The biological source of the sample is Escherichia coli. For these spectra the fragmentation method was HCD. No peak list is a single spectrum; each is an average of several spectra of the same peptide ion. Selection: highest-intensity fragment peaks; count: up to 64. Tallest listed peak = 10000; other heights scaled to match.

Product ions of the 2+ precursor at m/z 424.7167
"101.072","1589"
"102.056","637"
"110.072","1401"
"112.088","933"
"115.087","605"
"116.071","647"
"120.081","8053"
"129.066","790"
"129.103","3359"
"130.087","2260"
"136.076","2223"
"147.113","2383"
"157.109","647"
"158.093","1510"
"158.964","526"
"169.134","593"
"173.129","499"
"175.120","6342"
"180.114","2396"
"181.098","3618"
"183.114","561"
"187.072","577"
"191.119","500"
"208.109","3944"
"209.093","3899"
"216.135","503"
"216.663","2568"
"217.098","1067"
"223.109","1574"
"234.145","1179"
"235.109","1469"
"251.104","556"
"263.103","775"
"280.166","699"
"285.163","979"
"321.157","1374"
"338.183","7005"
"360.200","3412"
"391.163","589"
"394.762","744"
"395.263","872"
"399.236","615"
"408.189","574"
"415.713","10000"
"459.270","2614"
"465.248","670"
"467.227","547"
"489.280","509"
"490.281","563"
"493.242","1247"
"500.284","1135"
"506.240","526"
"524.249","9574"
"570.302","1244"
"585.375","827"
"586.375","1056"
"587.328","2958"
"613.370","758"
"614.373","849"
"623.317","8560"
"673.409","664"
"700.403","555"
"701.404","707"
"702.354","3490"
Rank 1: QPVGEYR (99%)
Matched intensity: 51% | Backbone bonds with an ion: 5 of 6 | From protein: Putative cellulose biosynthesis protein BcsQ (bcsQ, P37655) | Protein's organism: Escherichia coli
Peak assignments:
"101.072","1589" a_1
"102.056","637" imm. E
"110.072","1401" unassigned
"112.088","933" imm. R-NH3
"115.087","605" unassigned
"116.071","647" unassigned
"120.081","8053" unassigned
"129.066","790" unassigned
"129.103","3359" unassigned
"130.087","2260" unassigned
"136.076","2223" imm. Y
"147.113","2383" unassigned
"157.109","647" y_1-H2O
"158.093","1510" y_1-NH3
"158.964","526" unassigned
"169.134","593" unassigned
"173.129","499" unassigned
"175.120","6342" y_1
"180.114","2396" unassigned
"181.098","3618" unassigned
"183.114","561" unassigned
"187.072","577" int GE
"191.119","500" unassigned
"208.109","3944" b_2-H2O
"209.093","3899" b_2-NH3
"216.135","503" unassigned
"216.663","2568" unassigned
"217.098","1067" unassigned
"223.109","1574" unassigned
"234.145","1179" unassigned
"235.109","1469" unassigned
"251.104","556" unassigned
"263.103","775" unassigned
"280.166","699" unassigned
"285.163","979" unassigned
"321.157","1374" y_2-NH3
"338.183","7005" y_2
"360.200","3412" unassigned
"391.163","589" unassigned
"394.762","744" unassigned
"395.263","872" unassigned
"399.236","615" unassigned
"408.189","574" unassigned
"415.713","10000" parent-H2O++
"459.270","2614" unassigned
"465.248","670" unassigned
"467.227","547" y_3
"489.280","509" unassigned
"490.281","563" unassigned
"493.242","1247" b_5-H2O
"500.284","1135" unassigned
"506.240","526" y_4-H2O
"524.249","9574" y_4
"570.302","1244" unassigned
"585.375","827" unassigned
"586.375","1056" unassigned
"587.328","2958" unassigned
"613.370","758" unassigned
"614.373","849" unassigned
"623.317","8560" y_5
"673.409","664" unassigned
"700.403","555" unassigned
"701.404","707" unassigned
"702.354","3490" y_6-H2O